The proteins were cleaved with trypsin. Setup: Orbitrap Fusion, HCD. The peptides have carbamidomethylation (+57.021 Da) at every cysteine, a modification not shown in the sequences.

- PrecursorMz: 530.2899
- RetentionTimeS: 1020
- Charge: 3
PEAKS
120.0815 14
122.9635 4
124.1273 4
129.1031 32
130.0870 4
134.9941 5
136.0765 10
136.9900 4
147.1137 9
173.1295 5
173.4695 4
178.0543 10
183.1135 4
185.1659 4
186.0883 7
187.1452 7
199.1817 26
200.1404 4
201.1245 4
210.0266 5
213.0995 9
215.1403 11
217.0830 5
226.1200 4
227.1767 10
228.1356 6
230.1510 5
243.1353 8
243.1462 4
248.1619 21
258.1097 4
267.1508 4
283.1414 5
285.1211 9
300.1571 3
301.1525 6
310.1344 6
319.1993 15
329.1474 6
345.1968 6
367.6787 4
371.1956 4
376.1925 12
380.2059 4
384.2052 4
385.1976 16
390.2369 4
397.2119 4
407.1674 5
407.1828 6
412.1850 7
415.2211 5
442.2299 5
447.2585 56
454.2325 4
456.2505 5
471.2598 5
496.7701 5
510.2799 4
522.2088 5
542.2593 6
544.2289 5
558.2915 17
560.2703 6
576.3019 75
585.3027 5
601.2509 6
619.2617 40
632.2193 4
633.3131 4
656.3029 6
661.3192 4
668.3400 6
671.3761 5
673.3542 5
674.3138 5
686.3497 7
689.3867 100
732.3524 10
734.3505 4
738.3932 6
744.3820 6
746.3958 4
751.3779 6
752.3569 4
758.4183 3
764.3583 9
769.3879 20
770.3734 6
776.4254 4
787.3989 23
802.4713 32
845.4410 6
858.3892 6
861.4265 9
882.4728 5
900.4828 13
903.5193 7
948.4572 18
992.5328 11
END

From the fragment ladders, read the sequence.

For the precursor at m/z 530.2899 in charge state 3+, the neutral mass is 1587.848 Da.

y series | from C-terminus | start H2O + H+ (19.018):
y1 147.1137: +128.0959 = K
y2 248.1619: +101.0482 = T
y3 319.1993: +71.0374 = A
y4 390.2369: +71.0376 = A
y5 447.2585: +57.0216 = G
y6 576.3019: +129.0434 = E
y7 689.3867: +113.0848 = L/I
y8 802.4713: +113.0846 = L/I
y9 903.5193: +101.0480 = T
Last y ion to MH+: 685.34 = an open gap

Take a proton (1.007) as the start and read the b series from the N-terminus:
b2 228.1356: +227.1283 = a gap consistent with A + R, or L/I + N, or Q + V
b4 471.2598: +243.1242 = a gap consistent with D + K, or R + S
b5 585.3027: +114.0429 = N
b6 686.3497: +101.0470 = T
b7 787.3989: +101.0492 = T
b8 900.4828: +113.0839 = L/I

What the steps support is [227.1283 Da][243.1242 Da]NTTLLEGAATK; they leave the rest open. L stands for leucine or isoleucine, which have the same mass.

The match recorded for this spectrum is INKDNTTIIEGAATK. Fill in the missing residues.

- IN: calculated 227.127, observed 227.1283
- KD: calculated 243.122, observed 243.1242
Peptide mass: 1587.847 Da (calculated).

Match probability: 0.99
Annotated peaks:
ion	m/z
y1	147.1137
y2	248.1619
y3	319.1993
y4	390.2369
y5	447.2585
y6	576.3019
y7	689.3867
y7^2	345.1968
y8	802.4713
y9	903.5193
y14^2	738.3932
b2	228.1356
b4	471.2598
b5	585.3027
b6	686.3497
b7	787.3989
b8	900.4828
y1-H2O	129.1031
y1-NH3	130.0870
y2-H2O	230.1510
y6-H2O	558.2915
y7-H2O	671.3761
b4-NH3	454.2325
b6-H2O	668.3400
b7-H2O	769.3879
b7-NH3	770.3734
b7-H2O^2	385.1976
b8-H2O	882.4728
b8-NH3^2	442.2299
a2	200.1404
internal-TI-CO	187.1452
internal-II-CO	199.1817
internal-TI	215.1403
internal-II	227.1767
internal-IE	243.1353
internal-NK	243.1462
internal-EGA	258.1097
internal-IEG	300.1571
internal-GAAT	301.1525
internal-EGAA	329.1474
internal-IEGA	371.1956